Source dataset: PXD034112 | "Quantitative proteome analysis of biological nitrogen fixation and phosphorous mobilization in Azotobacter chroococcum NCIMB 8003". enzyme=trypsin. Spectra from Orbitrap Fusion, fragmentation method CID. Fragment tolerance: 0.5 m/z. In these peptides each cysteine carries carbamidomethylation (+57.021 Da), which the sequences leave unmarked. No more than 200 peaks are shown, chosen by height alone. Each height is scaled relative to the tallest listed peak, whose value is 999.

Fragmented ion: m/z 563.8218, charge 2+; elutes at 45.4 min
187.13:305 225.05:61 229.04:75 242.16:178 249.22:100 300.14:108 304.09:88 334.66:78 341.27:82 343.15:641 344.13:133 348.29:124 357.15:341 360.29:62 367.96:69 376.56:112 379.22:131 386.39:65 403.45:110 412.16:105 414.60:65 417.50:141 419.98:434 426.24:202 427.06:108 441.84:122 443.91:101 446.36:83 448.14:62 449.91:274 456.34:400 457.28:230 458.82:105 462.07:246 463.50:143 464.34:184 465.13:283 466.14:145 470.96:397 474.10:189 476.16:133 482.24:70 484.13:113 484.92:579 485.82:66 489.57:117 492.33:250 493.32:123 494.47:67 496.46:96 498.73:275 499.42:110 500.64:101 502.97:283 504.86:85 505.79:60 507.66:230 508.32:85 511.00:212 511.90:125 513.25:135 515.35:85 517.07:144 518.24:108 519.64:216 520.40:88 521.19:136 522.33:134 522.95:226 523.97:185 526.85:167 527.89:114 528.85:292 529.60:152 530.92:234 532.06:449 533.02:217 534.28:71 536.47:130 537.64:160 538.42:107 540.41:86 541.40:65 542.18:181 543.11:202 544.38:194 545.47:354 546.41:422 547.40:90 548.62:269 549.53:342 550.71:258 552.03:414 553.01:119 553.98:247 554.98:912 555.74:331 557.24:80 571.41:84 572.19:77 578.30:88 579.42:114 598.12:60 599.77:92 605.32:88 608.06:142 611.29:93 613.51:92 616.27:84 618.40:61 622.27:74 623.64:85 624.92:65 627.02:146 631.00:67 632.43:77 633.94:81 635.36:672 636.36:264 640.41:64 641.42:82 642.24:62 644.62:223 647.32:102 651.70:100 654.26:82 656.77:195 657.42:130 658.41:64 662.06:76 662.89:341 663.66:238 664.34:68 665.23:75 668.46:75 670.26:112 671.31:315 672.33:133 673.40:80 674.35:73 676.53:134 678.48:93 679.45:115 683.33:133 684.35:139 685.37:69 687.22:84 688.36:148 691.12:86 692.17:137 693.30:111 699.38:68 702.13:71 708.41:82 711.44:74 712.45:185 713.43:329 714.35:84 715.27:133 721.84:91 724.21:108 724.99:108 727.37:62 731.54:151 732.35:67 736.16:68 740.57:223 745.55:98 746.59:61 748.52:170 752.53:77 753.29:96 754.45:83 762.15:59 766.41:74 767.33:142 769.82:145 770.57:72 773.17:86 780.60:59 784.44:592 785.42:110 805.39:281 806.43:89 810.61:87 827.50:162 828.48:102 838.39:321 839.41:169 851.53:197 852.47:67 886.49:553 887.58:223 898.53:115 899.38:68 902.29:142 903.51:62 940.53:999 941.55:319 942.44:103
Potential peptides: {"DLASGQVIRPA": "firm, 99%"}
Modifications: none | Monoisotopic mass: 1125.6142 Da | Error: +13.1 ppm | Bonds covered: 5 of 10 | Neutral mass: 1125.629 Da | Order taken from the database: D1-L2, S4-V7, P10-A11
Annotated peaks:
ion	m/z
y2	187.13
b2	229.04
b3	300.14
y3	343.15
b5-18	426.24
y4	456.34
b9^2	470.96
precursor-18^2	554.98
b7	671.31
b7 M+1	672.33
b8-18	766.41
b8	784.44
b8 M+1	785.42
y8	827.50
y8 M+1	828.48
y9	898.53
y9 M+1	899.38
b9	940.53
b9 M+1	941.55